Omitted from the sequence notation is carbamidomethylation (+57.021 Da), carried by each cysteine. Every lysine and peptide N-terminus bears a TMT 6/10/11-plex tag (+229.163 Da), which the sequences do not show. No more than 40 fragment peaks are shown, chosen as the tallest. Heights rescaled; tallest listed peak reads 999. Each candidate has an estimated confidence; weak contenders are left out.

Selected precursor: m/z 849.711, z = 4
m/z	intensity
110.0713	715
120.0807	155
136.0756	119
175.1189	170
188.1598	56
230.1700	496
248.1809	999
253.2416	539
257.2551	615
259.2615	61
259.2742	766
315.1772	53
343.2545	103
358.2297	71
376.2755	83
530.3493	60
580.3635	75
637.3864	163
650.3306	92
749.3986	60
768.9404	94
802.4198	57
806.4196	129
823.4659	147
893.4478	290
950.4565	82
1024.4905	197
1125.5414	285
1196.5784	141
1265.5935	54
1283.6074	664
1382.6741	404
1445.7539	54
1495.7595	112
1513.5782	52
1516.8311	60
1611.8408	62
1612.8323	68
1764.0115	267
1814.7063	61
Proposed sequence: LKLSTPSYGDLNHLVSSTMSGVTTCLR
Estimated confidence: fairly confident
Mods: only the fixed ones
Matched intensity: 38%
Bonds covered: 8 of 26
Taxon: Mytilus galloprovincialis
Measured neutral mass: 3394.815 Da
Termini: one end was not made by the enzyme
Stretches of unproven order: K2-S17, T23-L26
Peak annotations: 110.0713 (imm. H), 136.0756 (imm. Y), 175.1189 (y1), 230.1700 (tag ion), 343.2545 (b1), 650.3306 (y5), 749.3986 (y6), 806.4196 (y7), 893.4478 (y8), 1024.4905 (y9), 1125.5414 (y10), 1283.6074 (y24-17(2+))

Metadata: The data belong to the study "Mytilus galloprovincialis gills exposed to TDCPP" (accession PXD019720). Sample organism: Mytilus galloprovincialis. The sample: run type: fraction series; material: gills; mixed conditions: control, solvent control (acetone) and TDCPP 10 µg/L at 7 and 28 days; extract: high pH reversed-phase peptide fraction; fraction: fraction 8. Protease used: trypsin. MS used: LTQ Orbitrap Elite.